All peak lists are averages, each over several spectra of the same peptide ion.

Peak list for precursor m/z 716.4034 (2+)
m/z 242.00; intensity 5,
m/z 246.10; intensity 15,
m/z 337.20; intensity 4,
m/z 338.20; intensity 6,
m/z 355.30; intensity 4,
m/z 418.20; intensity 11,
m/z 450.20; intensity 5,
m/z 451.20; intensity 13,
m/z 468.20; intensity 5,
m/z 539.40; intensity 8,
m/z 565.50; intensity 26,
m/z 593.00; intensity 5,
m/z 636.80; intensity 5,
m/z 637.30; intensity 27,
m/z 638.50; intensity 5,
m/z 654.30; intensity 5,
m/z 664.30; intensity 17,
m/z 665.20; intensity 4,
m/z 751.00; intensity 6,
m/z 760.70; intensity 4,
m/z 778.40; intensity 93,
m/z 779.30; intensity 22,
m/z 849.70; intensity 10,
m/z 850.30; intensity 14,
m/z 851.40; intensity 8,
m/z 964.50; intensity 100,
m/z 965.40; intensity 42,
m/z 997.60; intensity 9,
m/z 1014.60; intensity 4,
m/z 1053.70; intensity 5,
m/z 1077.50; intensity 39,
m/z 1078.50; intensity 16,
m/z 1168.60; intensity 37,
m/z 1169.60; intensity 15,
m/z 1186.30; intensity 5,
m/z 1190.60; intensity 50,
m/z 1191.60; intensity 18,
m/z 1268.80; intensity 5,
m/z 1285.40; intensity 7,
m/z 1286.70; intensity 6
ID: QILLWNVFGDVK [0.99]
Modifications: none
Calculated monoisotopic mass: 1430.7922 Da
Intensity explained: 88%
From protein: Pre-mRNA-splicing factor cwf17 (cwf17, O94620)
Taxon: Schizosaccharomyces pombe
Order not shown by the fragments: Q1-I2, V7-F8, G9-D10, V11-K12
Peak labels: 246.10 -> y2+, 418.20 -> y4+, 664.30 -> y6+, 778.40 -> y7+, 964.50 -> y8+, 1077.50 -> y9+, 539.40 -> y9++, 1190.60 -> y10+, 242.00 -> b2+, 355.30 -> b3+, 468.20 -> b4+, 654.30 -> b5+, 1014.60 -> b8+, 1286.70 -> y11-NH3+, 337.20 -> b3-H2O+, 338.20 -> b3-NH3+, 450.20 -> b4-H2O+, 451.20 -> b4-NH3+, 637.30 -> b5-NH3+, 850.30 -> b7-NH3+, 997.60 -> b8-NH3+, 1168.60 -> b10-H2O+, 665.20 -> y6+ iso1, 779.30 -> y7+ iso1, 851.40 -> b7-NH3+ iso1, 965.40 -> y8+ iso1, 1078.50 -> y9+ iso1, 1169.60 -> b10-H2O+ iso1, 1191.60 -> y10+ iso1

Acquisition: The sample was obtained from Schizosaccharomyces pombe. The technique used to fragment the peptides was CID. Fragment m/z values are accurate only to about 0.5.